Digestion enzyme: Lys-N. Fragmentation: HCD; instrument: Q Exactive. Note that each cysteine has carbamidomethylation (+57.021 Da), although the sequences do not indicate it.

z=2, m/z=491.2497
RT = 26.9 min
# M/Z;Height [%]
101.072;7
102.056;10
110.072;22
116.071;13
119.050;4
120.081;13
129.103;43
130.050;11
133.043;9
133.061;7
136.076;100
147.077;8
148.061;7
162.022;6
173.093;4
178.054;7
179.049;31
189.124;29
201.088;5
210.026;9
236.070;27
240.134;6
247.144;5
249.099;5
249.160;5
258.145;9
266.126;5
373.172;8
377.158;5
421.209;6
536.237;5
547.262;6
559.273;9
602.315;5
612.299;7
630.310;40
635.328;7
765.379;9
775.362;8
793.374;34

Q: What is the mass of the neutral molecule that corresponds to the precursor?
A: 980.485 Da. Working: subtract the proton mass 1.00728 from the m/z, then multiply by 2.

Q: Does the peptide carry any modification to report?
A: None.

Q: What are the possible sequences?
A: KETAEAYLG
Confidence: 98%

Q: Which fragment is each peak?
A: y2 = 189.124, b2 = 258.145, b5 = 559.273, b6 = 630.310, b7 = 793.374, b2-H2O = 240.134, b6-H2O = 612.299, b7-H2O = 775.362, a6 = 602.315, a7 = 765.379, internal TA = 173.093, internal AE = 201.088, internal TAEA = 373.172, E immonium = 102.056, Y immonium = 136.076

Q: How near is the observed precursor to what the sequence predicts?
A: Taking 491.2480 as the calculated m/z, the error equals +3.4 ppm.

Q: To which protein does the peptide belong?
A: Heat shock 70 kDa protein (A0A1I8IUW7), residues 448 to 456; number of other genes with the same peptide: 11.

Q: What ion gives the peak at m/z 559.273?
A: It is b5 at m/z 559.273: the first 5 residues (KETAE), charge 1+.

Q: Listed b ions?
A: b2, b5, b6 and b7.